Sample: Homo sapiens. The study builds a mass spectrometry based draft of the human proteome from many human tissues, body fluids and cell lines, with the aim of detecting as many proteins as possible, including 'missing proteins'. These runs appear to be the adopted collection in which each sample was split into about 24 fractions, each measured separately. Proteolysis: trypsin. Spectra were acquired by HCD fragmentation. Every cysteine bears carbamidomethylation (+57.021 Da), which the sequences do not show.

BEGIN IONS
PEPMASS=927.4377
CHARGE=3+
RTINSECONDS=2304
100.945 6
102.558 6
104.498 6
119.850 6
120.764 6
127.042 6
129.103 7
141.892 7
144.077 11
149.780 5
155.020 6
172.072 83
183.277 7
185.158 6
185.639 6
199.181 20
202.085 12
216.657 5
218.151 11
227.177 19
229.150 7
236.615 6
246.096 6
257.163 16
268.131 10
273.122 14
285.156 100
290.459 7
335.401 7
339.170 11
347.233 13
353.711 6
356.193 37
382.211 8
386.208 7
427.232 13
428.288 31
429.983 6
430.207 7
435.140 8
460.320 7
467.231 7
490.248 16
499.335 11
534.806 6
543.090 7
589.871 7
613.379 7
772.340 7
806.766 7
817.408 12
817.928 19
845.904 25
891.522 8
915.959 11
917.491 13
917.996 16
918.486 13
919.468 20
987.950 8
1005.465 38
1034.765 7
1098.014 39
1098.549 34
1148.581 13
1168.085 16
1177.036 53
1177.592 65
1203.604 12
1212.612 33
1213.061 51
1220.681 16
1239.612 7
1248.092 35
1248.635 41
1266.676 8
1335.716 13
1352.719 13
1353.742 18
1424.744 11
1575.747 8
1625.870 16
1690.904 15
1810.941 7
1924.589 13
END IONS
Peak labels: 347.233 y(3) +TVK, 460.320 y(4) +L, 817.408 y(16) 2+, 845.904 y(17) 2+ +G, 1005.465 y(20) 2+ +GDF, 1098.014 y(22) 2+ +GQ, 1177.036 y(24) 2+ +GT, 1248.092 y(26) 2+ +AA, 172.072 b(2) +NG, 285.156 b(3) +L, 356.193 b(4) +A, 427.232 b(5) +A, 129.103 y(1)-H2O, 1203.604 y(12)-NH3, 268.131 b(3)-NH3, 339.170 b(4)-NH3, 467.231 b(6)-NH3, 144.077 a(2), 257.163 a(3)
Matches:
1. NGLAAGTGQGDFGPNSDGSFHASSSLTVK via the M+1 peak | 90%
Bonds covered: 10 of 28
Protein match: IgG receptor FcRn large subunit p51 (FCGRT, P55899)
Protein positions: 238-266
Order not fixed by the main ion series: N1-G2, G6-T7, G8-Q9, G10-F12, P14-S25, T27-K29